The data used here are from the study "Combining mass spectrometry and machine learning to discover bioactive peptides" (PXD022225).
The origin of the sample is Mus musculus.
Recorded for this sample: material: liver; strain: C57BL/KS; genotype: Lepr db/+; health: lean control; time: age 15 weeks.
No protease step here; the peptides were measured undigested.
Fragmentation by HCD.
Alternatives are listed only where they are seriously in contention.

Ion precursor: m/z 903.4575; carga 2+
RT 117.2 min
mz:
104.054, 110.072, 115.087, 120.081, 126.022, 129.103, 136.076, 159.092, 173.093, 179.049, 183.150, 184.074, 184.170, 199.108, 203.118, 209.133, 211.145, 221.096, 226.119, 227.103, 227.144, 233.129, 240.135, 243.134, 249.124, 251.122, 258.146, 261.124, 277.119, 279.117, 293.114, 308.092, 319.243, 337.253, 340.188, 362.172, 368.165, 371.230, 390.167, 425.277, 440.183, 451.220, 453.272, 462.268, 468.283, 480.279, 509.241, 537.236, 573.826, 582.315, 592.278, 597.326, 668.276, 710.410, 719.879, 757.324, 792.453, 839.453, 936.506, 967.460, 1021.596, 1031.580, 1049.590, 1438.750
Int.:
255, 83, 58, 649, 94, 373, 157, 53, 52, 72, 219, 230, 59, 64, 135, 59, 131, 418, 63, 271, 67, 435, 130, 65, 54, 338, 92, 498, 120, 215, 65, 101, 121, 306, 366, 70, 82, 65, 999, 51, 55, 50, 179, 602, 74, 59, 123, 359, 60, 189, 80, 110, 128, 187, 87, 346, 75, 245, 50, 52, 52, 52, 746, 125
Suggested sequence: KEPELLEPIPYEFMA (confident)
PTMs: none
Chemical formula: C85H128N16O25S
Mass error: +2.6 ppm
Cleavages seen: 9 of 14
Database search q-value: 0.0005
Protein match: Large ribosomal subunit protein eL21 (Rpl21, O09167)
Residues: 146-160
Species: Mus musculus
Measured neutral mass: 1804.900 Da
Annotation: M immonium at 104.054 | F immonium at 120.081 | Y immonium at 136.076 | y2 at 221.096 | b2-H2O at 240.135 | b2 at 258.146 | int(PEL) at 340.188 | y3 at 368.165 | int(PYE) at 390.167 | int(YEF) at 440.183 | int(PELL) at 453.272 | int(PYEF) at 537.236 | b10(2+) at 573.826 | int(PELLE) at 582.315 | b5 at 597.326 | int(PYEFM) at 668.276 | b6 at 710.410 | b12(2+) at 719.879 | y6 at 757.324 | b7 at 839.453 | b8 at 936.506 | y8 at 967.460 | a9 at 1021.596 | b9-H2O at 1031.580 | b9 at 1049.590 | b12 at 1438.750